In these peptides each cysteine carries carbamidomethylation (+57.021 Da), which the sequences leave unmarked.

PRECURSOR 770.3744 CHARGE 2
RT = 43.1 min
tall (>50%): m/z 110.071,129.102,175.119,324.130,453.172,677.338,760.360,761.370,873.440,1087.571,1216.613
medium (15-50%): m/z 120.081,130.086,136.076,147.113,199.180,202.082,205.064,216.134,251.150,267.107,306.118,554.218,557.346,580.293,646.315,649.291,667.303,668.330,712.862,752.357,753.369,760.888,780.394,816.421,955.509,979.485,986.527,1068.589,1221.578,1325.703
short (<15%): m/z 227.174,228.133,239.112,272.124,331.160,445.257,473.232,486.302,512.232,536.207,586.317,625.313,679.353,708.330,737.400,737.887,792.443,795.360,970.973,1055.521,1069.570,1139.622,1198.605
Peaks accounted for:
y1: 175.119
y5: 646.315
y6: 760.360
y7: 873.440
y8: 986.527
y9: 1087.571
y10: 1216.613
y11²⁺: 677.338
y12²⁺: 712.862
b3: 324.130
b4: 453.172
b5: 554.218
b6: 667.303
b7: 780.394
y9-H2O: 1069.570
y10-H2O: 1198.605
y11-H2O²⁺: 668.330
b3-H2O: 306.118
b5-H2O: 536.207
b6-H2O: 649.291
prec-H2O²⁺: 761.370
LL-CO internal: 199.180
LL internal: 227.174
LN internal: 228.133
HE-CO internal: 239.112
HE internal: 267.107
imm(H): 110.071
Putative peptide: DAHETLLNNEIDR, 99%
Modifications: none; Theoretical neutral mass: 1538.7325 Da; Precursor mass error: +1.1 ppm; Share of listed intensity explained: 59%; Cleavages seen: 9 of 12; Measured neutral mass: 1538.734 Da
Further peaks fit a co-eluting peptide: SKDAAIYLVTSSASK [z=2] - y1 147.113, b2 216.134, b3 331.160, b5 473.232, y6 580.293, b6 586.317, y8 792.443, y9 955.509, y10 1068.589, y11 1139.622

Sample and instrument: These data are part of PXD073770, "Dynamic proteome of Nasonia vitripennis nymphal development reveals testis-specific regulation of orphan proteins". Taxon: Nasonia vitripennis. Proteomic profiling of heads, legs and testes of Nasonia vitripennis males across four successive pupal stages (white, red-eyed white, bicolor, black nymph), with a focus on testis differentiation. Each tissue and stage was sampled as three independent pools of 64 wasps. The protein sample was treated with trypsin for digestion. The instrument used was Q Exactive HF.